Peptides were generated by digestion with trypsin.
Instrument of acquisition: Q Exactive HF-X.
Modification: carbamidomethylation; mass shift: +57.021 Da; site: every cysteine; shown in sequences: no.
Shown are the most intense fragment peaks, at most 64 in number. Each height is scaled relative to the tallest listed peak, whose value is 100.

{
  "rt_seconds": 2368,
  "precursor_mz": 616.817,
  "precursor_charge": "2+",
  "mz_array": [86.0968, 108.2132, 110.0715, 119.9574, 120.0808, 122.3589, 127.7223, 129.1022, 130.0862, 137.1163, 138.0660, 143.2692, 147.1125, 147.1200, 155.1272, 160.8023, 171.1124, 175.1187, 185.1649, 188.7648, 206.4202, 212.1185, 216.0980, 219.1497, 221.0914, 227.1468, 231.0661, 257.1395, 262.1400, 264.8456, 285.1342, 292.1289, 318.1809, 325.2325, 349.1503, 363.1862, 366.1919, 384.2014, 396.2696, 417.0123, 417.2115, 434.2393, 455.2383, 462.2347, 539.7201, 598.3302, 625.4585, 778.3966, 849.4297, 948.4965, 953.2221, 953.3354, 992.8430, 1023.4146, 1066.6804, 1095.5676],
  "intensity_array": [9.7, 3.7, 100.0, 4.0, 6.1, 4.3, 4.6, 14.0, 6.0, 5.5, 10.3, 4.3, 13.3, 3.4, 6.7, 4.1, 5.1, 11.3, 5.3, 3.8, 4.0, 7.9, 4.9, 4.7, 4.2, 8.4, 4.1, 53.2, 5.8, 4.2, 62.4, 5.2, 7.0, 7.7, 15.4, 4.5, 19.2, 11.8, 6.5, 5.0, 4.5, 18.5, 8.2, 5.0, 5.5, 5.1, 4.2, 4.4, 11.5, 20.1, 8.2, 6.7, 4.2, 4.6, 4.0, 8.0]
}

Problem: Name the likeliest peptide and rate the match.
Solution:
- HFVALSTNTDK | very high, 99%

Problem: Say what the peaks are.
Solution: 110.0715 Imm-H; 285.1342 b2; 257.1395 a2; 948.4965 y9; 366.1919 b3-H2O; 129.1022 y1-H2O; 147.1125 y1; 384.2014 b3; 849.4297 y8; 86.0968 Imm-L/I; 455.2383 b4; 1095.5676 y10; 318.1809 internal FVA; 120.0808 Imm-F; 130.0862 y1-NH3; 262.1400 y2; 171.1124 internal VA; 216.0980 internal TN; 363.1862 y3; 778.3966 y7

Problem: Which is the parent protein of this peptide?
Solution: Glucose-6-phosphate isomerase (Gpi, Q6P6V0), residues 242 to 252.

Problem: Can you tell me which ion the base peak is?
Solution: m/z 110.0715 is assigned as Imm-H, that is, the immonium ion of histidine.